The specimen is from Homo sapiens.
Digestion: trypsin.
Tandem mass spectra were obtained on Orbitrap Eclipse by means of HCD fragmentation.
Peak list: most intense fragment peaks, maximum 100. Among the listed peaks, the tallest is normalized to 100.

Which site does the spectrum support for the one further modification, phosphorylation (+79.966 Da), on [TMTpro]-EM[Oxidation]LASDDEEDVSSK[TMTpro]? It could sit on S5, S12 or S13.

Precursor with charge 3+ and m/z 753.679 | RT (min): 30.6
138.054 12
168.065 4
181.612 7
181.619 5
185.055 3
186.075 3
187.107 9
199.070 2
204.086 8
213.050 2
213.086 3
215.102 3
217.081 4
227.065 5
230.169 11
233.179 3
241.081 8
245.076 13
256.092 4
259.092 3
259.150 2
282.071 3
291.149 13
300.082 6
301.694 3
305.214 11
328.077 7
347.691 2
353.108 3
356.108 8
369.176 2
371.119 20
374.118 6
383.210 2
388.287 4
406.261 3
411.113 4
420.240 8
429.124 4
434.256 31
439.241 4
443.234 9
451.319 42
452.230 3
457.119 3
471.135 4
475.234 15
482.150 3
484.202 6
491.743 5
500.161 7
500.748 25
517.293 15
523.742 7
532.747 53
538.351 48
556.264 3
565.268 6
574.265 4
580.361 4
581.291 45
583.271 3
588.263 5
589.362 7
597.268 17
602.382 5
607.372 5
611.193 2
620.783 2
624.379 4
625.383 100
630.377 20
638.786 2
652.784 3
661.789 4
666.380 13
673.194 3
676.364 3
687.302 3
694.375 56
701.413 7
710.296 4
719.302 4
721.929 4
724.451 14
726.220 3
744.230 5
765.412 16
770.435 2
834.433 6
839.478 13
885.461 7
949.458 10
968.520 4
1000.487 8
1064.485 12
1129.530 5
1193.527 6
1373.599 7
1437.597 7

S5 fits y3 at 625.383, y4 at 724.451 and y5 at 839.478; the alternative, S12, fails to. Localization to S5 is in line with y2 at 538.351, y3 at 625.383 and y4 at 724.451; localization to S13 is not. Result: site S5, [TMTpro]-EM[Oxidation]LAS[Phospho]DDEEDVSSK[TMTpro].

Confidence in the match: 99%
Annotated peaks:
187.11: int. VS
215.10: int. DV
217.08: int. DE-CO
227.07: int. DE-H2O
241.08: int. EE-H2O
245.08: int. DE
259.09: int. EE
305.21: intact tag
356.11: int. DEE-H2O
374.12: int. DEE
406.26: a1
420.24: y5^2
434.26: b1
451.32: y1
517.29: b2-CH4SO
538.35: y2
581.29: b2
607.37: y3-H2O
625.38: y3
630.38: b3-CH4SO
666.38: a3
676.36: b3-H2O
694.38: b3
701.41: b4-CH4SO
724.45: y4
765.41: b4
834.43: b5-H3PO4
839.48: y5
949.46: b6-H3PO4
968.52: y6
1064.49: b7-H3PO4
1193.53: b8-H3PO4
1437.60: b10-H3PO4